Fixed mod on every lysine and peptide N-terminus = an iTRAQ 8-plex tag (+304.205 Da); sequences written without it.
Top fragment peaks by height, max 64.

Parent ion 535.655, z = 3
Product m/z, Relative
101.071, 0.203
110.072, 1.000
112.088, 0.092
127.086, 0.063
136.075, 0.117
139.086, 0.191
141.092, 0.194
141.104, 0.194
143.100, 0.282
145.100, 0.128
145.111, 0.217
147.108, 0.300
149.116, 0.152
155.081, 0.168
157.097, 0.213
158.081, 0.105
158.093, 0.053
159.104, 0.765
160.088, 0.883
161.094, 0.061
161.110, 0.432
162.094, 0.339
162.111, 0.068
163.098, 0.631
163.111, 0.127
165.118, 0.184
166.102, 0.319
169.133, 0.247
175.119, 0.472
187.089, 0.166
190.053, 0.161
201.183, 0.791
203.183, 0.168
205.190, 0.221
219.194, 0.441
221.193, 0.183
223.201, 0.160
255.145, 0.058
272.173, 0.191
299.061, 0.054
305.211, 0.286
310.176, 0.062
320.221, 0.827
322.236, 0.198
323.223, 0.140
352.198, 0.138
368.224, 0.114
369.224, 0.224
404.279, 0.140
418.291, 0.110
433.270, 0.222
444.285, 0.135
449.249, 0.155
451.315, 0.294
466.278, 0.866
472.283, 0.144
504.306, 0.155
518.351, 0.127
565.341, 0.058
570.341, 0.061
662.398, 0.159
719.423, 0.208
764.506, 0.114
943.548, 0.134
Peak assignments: y1 at 175.119, y2 at 272.173, y3 at 369.224, y4 at 466.278, y5 at 565.341, y6 at 662.398, y7 at 719.423, b6 at 943.548, b6++ at 472.283, b8++ at 570.341, y1-NH3 at 158.093, y2-NH3 at 255.145, y3-NH3 at 352.198, y4-NH3 at 449.249, Q immonium at 101.071, R-NH3 immonium at 112.088, tag ion at 305.211
Candidate: RPSLQGPVPPPR
Match confidence: firm
Runners-up: none
Chemical formula: C65[13C]7H121N22[15N]O18
Monoisotopic mass: 1603.9465 Da
Explained intensity: 22%
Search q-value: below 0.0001
Protein: Centrin, EF-hand protein, 2 (A0A3Q1FF53)
Protein's organism: Acanthochromis polyacanthus
Observed mass: 1603.943 Da

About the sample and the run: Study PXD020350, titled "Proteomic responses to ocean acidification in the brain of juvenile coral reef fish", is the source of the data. The sample is from Acanthochromis polyacanthus. Conditions of this sample: material: whole brain; time: juvenile, 5 weeks old; extract: protein, tryptic peptides, SCX fractionated; mixed channels: control and elevated CO2 (short-term, long-term, inter-generational) for sensitive and tolerant parental phenotypes. Digestion protease: trypsin. For these measurements the instrument was Q Exactive HF.